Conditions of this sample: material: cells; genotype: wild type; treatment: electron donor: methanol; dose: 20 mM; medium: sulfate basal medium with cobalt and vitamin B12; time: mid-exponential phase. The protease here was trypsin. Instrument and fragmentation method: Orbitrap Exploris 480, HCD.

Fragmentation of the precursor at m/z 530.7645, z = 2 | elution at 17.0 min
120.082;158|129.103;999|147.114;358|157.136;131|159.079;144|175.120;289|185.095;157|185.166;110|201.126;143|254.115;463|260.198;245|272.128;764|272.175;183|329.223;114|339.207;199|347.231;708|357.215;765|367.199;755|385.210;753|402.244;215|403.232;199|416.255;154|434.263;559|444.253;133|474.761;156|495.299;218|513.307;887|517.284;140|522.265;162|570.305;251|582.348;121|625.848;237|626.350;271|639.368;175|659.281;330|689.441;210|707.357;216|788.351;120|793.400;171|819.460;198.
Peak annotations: F immonium = 120.082 | y1 = 175.120 | y3 = 402.244 | b5 = 659.281
Best hit: [Gln->pyro-Glu]-QRFEDQVR
Match confidence: 80%
Close rivals: n/a
Measured neutral mass: 1059.514 Da